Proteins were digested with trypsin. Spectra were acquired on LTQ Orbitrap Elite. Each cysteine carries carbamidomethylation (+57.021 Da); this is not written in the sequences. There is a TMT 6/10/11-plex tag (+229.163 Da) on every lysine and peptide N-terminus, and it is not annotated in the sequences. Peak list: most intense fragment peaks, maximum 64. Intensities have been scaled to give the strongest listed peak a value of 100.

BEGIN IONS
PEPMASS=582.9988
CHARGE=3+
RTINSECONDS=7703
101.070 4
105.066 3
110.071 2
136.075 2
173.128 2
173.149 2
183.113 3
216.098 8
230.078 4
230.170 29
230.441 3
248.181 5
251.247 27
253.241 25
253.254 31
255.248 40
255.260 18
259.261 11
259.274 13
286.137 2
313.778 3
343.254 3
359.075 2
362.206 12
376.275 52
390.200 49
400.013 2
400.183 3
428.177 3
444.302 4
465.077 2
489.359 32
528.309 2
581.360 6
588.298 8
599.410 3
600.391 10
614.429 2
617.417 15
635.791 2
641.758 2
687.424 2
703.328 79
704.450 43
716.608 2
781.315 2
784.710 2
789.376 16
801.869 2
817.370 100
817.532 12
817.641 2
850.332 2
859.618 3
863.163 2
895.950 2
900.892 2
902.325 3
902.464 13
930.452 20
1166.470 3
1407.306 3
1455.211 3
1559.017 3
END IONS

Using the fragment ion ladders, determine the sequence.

The precursor is at m/z 582.9988, its charge is 3+, and its neutral mass is 1745.975 Da.

y ladder as read from the C-terminus, with water plus a proton (19.018) as the base:
y1 376.275: +357.257 = K(+229.16)
y2 489.359: +113.084 = L/I
y3 617.417: +128.058 = Q
y4 704.450: +87.033 = S
y5 817.532: +113.082 = L/I
Last y -> MH+ (whole peptide): 929.45 = a gap, not read here

Stepping through the b ions from the N-terminus, beginning from a proton (1.007):
b1 390.200: +389.193 = C(+57.02) with the terminal +229.16
b3 588.298: +198.098 = a gap, perhaps P + T
b4 703.328: +115.030 = D
b5 817.370: +114.042 = N
b6 930.452: +113.082 = L/I

That gives C(198.098 Da)DNLLSQLK; these steps do not settle the rest. Read L as L or I.

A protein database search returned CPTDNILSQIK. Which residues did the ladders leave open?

198.098 = PT (calculated 198.100)
The peptide's calculated mass is 1745.975 Da.

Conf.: confident
Fragment annotation: b5 = 817.370, b4 = 703.328, y1 = 376.275, b1 = 390.200, y4 = 704.450, y2 = 489.359, whole tag = 230.170, b6 = 930.452, a5 = 789.376, y3 = 617.417, a6 = 902.464, a1 = 362.206, y5 = 817.532, y3-NH3 = 600.391, b3 = 588.298, internal SQ = 216.098, internal DN = 230.078, immonium Q = 101.070, internal PTDN = 428.177, y3-H2O = 599.410, y4-NH3 = 687.424